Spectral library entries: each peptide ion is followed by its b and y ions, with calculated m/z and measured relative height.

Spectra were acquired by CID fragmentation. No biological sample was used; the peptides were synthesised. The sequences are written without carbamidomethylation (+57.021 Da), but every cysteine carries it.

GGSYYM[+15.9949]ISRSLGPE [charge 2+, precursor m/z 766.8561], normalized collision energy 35
mass 245.1132 i 23 ann y2
mass 302.1347 i 36 ann y3
mass 365.1456 i 1 ann b4
mass 373.1956 i 1 ann y7(2+)
mass 415.2187 i 5 ann y4
mass 429.7376 i 1 ann y8(2+)
mass 502.2508 i 13 ann y5
mass 503.2553 i 3 ann y9(2+)
mass 516.2344 i 1 ann b9(2+)
mass 528.2089 i 2 ann b5
mass 559.7504 i 1 ann b10(2+)
mass 584.7870 i 3 ann y10(2+)
mass 616.2924 i 1 ann b11(2+)
mass 644.8032 i 4 ann b12(2+)
mass 658.3519 i 17 ann y6
mass 666.3187 i 3 ann y11(2+)
mass 675.2443 i 5 ann b6
mass 693.3295 i 8 ann b13(2+)
mass 709.8347 i 2 ann y12(2+)
mass 738.3454 i 1 ann y13(2+)
mass 745.3839 i 27 ann y7
mass 788.3284 i 7 ann b7
mass 858.4680 i 16 ann y8
mass 875.3604 i 6 ann b8
mass 1005.5034 i 13 ann y9
mass 1031.4615 i 31 ann b9
mass 1118.4935 i 15 ann b10
mass 1168.5667 i 9 ann y10
mass 1231.5776 i 100 ann b11
mass 1288.5990 i 76 ann b12
mass 1331.6300 i 1 ann y11
mass 1385.6519 i 1 ann b13
mass 1418.6620 i 1 ann y12

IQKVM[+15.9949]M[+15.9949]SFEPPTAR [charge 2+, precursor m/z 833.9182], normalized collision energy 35
mass 242.1499 i 1 ann b2
mass 246.1561 i 1 ann y2
mass 347.2037 i 1 ann y3
mass 370.2449 i 3 ann b3
mass 409.2138 i 1 ann y7(2+)
mass 425.7117 i 1 ann b7(2+)
mass 444.2565 i 2 ann y4
mass 469.3133 i 8 ann b4
mass 499.2459 i 1 ann b8(2+)
mass 526.2475 i 1 ann y9(2+)
mass 541.3093 i 100 ann y5
mass 599.7652 i 1 ann y10(2+)
mass 612.2936 i 1 ann b10(2+)
mass 616.3487 i 2 ann b5
mass 649.2994 i 3 ann y11(2+)
mass 660.8199 i 1 ann b11(2+)
mass 670.3519 i 11 ann y6
mass 711.3438 i 1 ann b12(2+)
mass 713.3469 i 27 ann y12(2+)
mass 746.8624 i 1 ann b13(2+)
mass 763.3841 i 2 ann b6
mass 817.4203 i 17 ann y7
mass 850.4161 i 2 ann b7
mass 904.4523 i 7 ann y8
mass 997.4846 i 4 ann b8
mass 1051.4877 i 6 ann y9
mass 1126.5271 i 39 ann b9
mass 1198.5231 i 13 ann y10
mass 1223.5798 i 1 ann b10
mass 1297.5916 i 8 ann y11
mass 1320.6327 i 1 ann b11
mass 1421.6803 i 2 ann b12
mass 1425.6865 i 2 ann y12
mass 1492.7174 i 2 ann b13

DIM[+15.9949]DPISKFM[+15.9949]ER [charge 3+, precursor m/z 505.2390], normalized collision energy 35
mass 175.1190 i 1 ann y1
mass 226.1021 i 1 ann y3(2+)
mass 229.1183 i 5 ann b2
mass 299.6363 i 1 ann y4(2+)
mass 304.1616 i 1 ann y2
mass 363.6838 i 1 ann y5(2+)
mass 376.1537 i 3 ann b3
mass 407.1998 i 1 ann y6(2+)
mass 451.1969 i 1 ann y3
mass 463.7419 i 1 ann y7(2+)
mass 491.1806 i 3 ann b4
mass 512.2682 i 11 ann y8(2+)
mass 532.2601 i 1 ann b9(2+)
mass 569.7817 i 17 ann y9(2+)
mass 588.2334 i 1 ann b5
mass 598.2654 i 2 ann y4
mass 643.2994 i 100 ann y10(2+)
mass 670.2991 i 1 ann b11(2+)
mass 699.8414 i 1 ann y11(2+)
mass 701.3174 i 1 ann b6
mass 726.3604 i 1 ann y5
mass 788.3495 i 1 ann b7
mass 813.3923 i 1 ann y6
mass 916.4445 i 1 ann b8
mass 926.4764 i 1 ann y7
mass 1023.5292 i 1 ann y8
mass 1063.5128 i 1 ann b9

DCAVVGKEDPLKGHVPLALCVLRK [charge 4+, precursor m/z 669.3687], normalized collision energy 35
mass 258.1868 i 1 ann y4(2+)
mass 276.0649 i 3 ann b2
mass 287.1776 i 1 ann y7(3+)
mass 303.2139 i 1 ann y2
mass 338.2021 i 1 ann y5(2+)
mass 347.1020 i 7 ann b3
mass 357.2232 i 1 ann y9(3+)
mass 365.6812 i 1 ann b7(2+)
mass 390.2460 i 1 ann y10(3+)
mass 394.7442 i 1 ann y6(2+)
mass 416.2980 i 2 ann y3
mass 430.2025 i 3 ann b8(2+)
mass 430.2628 i 3 ann y7(2+)
mass 438.2237 i 1 ann b12(3+)
mass 446.1704 i 5 ann b4
mass 454.9395 i 2 ann y12(3+)
mass 457.2309 i 1 ann b13(3+)
mass 497.6378 i 6 ann y13(3+)
mass 515.3664 i 4 ann y4
mass 535.3312 i 13 ann y9(2+)
mass 535.3325 i 13 ann y14(3+)
mass 535.9399 i 15 ann b15(3+)
mass 536.2424 i 15 ann b10(2+)
mass 545.2388 i 3 ann b5
mass 568.2909 i 100 ann b16(3+)
mass 584.8654 i 4 ann y10(2+)
mass 592.7844 i 1 ann b11(2+)
mass 602.2603 i 1 ann b6
mass 605.9856 i 5 ann b17(3+)
mass 606.0257 i 5 ann y16(3+)
mass 629.6646 i 4 ann b18(3+)
mass 649.0399 i 3 ann y17(3+)
mass 653.3948 i 2 ann y11(2+)
mass 656.8319 i 1 ann b12(2+)
mass 675.3970 i 8 ann y5
mass 681.9056 i 12 ann y12(2+)
mass 691.7382 i 2 ann y18(3+)
mass 720.7029 i 1 ann b20(3+)
mass 730.3552 i 1 ann b7
mass 745.9531 i 12 ann y13(2+)
mass 753.7256 i 2 ann b21(3+)
mass 753.8721 i 2 ann b14(2+)
mass 776.7910 i 14 ann y21(3+)
mass 788.4811 i 7 ann y6
mass 800.4700 i 22 ann y22(3+)
mass 802.4951 i 1 ann y14(2+)
mass 803.4063 i 16 ann b15(2+)
mass 843.4540 i 4 ann b23(3+)
mass 851.0214 i 6 ann y15(2+)
mass 851.9327 i 2 ann b16(2+)
mass 859.3978 i 10 ann b8
mass 859.5182 i 10 ann y7
mass 908.4747 i 3 ann b17(2+)
mass 908.5349 i 3 ann y16(2+)
mass 943.9933 i 7 ann b18(2+)
mass 972.6023 i 2 ann y8
mass 973.0562 i 2 ann y17(2+)
mass 974.4247 i 26 ann b9
mass 1000.5353 i 3 ann b19(2+)
mass 1065.6144 i 1 ann y19(2+)
mass 1069.6550 i 11 ann y9
mass 1071.4775 i 2 ann b10
mass 1080.5507 i 1 ann b20(2+)
mass 1115.1487 i 1 ann y20(2+)
mass 1130.0848 i 1 ann b21(2+)
mass 1164.6829 i 1 ann y21(2+)
mass 1168.7235 i 1 ann y10
mass 1184.5616 i 1 ann b11
mass 1186.6268 i 1 ann b22(2+)
mass 1305.7823 i 1 ann y11
mass 1312.6566 i 1 ann b12
mass 1362.8038 i 1 ann y12
mass 1369.6780 i 1 ann b13
mass 1506.7369 i 1 ann b14
mass 1603.9829 i 1 ann y14
mass 1605.8053 i 1 ann b15
mass 1701.0356 i 1 ann y15

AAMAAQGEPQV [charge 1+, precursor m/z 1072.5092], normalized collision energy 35
mass 343.1976 i 6 ann y3
mass 345.1591 i 1 ann b4
mass 416.1962 i 4 ann b5
mass 472.2402 i 2 ann y4
mass 529.2617 i 1 ann y5
mass 544.2548 i 10 ann b6
mass 601.2762 i 1 ann b7
mass 657.3203 i 6 ann y6
mass 728.3574 i 6 ann y7
mass 730.3188 i 100 ann b8
mass 799.3945 i 4 ann y8
mass 827.3716 i 3 ann b9
mass 930.4349 i 4 ann y9
mass 955.4302 i 23 ann b10
mass 1001.4720 i 1 ann y10

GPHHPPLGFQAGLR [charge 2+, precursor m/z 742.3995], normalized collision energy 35
mass 288.2030 i 1 ann y2
mass 292.1404 i 2 ann b3
mass 345.2245 i 1 ann y3
mass 368.6981 i 1 ann b7(2+)
mass 397.2088 i 1 ann b8(2+)
mass 416.2616 i 1 ann y4
mass 429.1993 i 14 ann b4
mass 431.2507 i 1 ann y8(2+)
mass 526.2521 i 5 ann b5
mass 528.3035 i 8 ann y10(2+)
mass 544.3202 i 1 ann y5
mass 570.2909 i 1 ann b11(2+)
mass 596.8329 i 12 ann y11(2+)
mass 623.3049 i 1 ann b6
mass 655.3436 i 4 ann b13(2+)
mass 665.3624 i 33 ann y12(2+)
mass 691.3886 i 1 ann y6
mass 713.8887 i 6 ann y13(2+)
mass 736.3889 i 2 ann b7
mass 748.4100 i 1 ann y7
mass 793.4104 i 1 ann b8
mass 861.4941 i 1 ann y8
mass 940.4788 i 1 ann b9
mass 958.5469 i 9 ann y9
mass 1055.5996 i 100 ann y10
mass 1068.5374 i 1 ann b10
mass 1139.5745 i 1 ann b11
mass 1192.6586 i 11 ann y11
mass 1309.6801 i 2 ann b13
mass 1329.7174 i 1 ann y12

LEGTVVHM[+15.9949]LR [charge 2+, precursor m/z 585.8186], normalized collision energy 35
mass 175.1190 i 3 ann y1
mass 243.1339 i 10 ann b2
mass 288.2030 i 8 ann y2
mass 300.1554 i 5 ann b3
mass 336.1865 i 5 ann y5(2+)
mass 385.7207 i 9 ann y6(2+)
mass 401.2031 i 8 ann b4
mass 435.2384 i 17 ann y3
mass 436.2446 i 13 ann y7(2+)
mass 442.2207 i 1 ann b8(2+)
mass 464.7553 i 100 ann y8(2+)
mass 498.7628 i 1 ann b9(2+)
mass 500.2715 i 10 ann b5
mass 529.2766 i 23 ann y9(2+)
mass 572.2973 i 68 ann y4
mass 599.3399 i 3 ann b6
mass 671.3657 i 74 ann y5
mass 736.3988 i 12 ann b7
mass 770.4341 i 31 ann y6
mass 871.4818 i 5 ann y7
mass 883.4342 i 5 ann b8
mass 928.5033 i 29 ann y8
mass 996.5182 i 7 ann b9
mass 1057.5459 i 1 ann y9